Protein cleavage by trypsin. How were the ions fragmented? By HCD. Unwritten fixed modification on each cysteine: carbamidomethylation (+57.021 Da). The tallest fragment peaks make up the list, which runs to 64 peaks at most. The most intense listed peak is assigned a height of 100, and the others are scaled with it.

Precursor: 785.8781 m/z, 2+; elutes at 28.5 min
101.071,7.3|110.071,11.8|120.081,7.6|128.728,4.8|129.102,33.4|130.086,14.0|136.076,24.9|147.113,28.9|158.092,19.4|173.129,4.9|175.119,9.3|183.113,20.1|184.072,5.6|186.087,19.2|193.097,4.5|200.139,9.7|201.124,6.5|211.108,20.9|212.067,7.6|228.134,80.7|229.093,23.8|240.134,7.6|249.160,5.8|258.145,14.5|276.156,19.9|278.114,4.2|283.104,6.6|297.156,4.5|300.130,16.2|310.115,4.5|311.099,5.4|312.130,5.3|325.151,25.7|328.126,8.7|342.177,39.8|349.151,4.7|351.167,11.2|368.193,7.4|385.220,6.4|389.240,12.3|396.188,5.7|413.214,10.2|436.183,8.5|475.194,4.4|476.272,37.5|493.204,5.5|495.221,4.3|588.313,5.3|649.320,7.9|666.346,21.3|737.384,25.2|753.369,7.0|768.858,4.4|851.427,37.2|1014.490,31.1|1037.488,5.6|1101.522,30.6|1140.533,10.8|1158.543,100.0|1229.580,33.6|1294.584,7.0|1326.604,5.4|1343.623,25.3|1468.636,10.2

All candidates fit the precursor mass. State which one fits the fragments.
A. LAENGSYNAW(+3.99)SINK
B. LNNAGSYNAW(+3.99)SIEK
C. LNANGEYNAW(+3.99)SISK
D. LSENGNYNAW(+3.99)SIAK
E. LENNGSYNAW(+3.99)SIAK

Select B (LNNAGSYNAW(+3.99)SIEK). Count of matched b and y ions: 1 for A, 15 for B, 6 for C, 2 for D and 1 for E.

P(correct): 90%
Fragment annotation: 129.10: y1-H2O, 130.09: y1-NH3, 136.08: imm Y, 147.11: y1, 158.09: internal-NA-CO, 173.13: internal-SI-CO, 183.11: internal-SI-H2O, 186.09: internal-NA, 200.14: a2, 201.12: internal-SI, 211.11: b2-NH3, 228.13: b2, 229.09: internal-NN, 258.15: y2-H2O, 276.16: y2, 278.11: internal-YN, 300.13: internal-NNA, 325.15: b3-NH3, 342.18: b3, 349.15: internal-YNA, 385.22: a4, 389.24: y3, 396.19: b4-NH3, 413.21: b4, 436.18: internal-SYNA, 476.27: y4, 649.32: y5-NH3, 666.35: y5, 737.38: y6, 851.43: y7, 1014.49: y8, 1101.52: y9, 1140.53: y10-H2O, 1158.54: y10, 1229.58: y11, 1326.60: y12-NH3, 1343.62: y12